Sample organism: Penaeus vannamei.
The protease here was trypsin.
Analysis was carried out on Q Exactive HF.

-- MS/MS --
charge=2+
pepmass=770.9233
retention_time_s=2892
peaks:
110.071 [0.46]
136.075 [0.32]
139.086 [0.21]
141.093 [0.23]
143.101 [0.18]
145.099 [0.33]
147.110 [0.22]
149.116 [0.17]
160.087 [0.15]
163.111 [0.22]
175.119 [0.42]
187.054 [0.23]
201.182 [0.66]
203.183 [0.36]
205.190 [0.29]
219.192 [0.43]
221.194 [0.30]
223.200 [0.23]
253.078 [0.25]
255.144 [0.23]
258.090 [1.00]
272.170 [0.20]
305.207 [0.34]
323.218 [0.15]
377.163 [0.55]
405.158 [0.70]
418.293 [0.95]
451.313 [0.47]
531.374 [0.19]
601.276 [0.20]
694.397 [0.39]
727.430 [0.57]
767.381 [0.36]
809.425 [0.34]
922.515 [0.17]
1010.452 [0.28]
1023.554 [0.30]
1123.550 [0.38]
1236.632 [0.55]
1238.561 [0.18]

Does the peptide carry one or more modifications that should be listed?
Yes, the peptide is modified: an iTRAQ 8-plex tag on the N-terminus.

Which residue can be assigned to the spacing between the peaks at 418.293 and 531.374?
A gap of 113.081 fits leucine or isoleucine (L/I), residue mass 113.084.

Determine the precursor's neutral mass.
With 1.00728 as the proton mass, (m/z − 1.00728) × 2 = 1539.832 Da.

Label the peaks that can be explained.
175.119 -> y1 +R; 272.170 -> y2 +P; 767.381 -> y6; 1010.452 -> y8 +QD; 1123.550 -> y9 +I; 418.293 -> b1 +(itraq8)-L; 531.374 -> b2 +I; 255.144 -> y2-NH3

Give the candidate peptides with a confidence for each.
  (itraq8)-LIQDNSFFPR (confidence 0.99)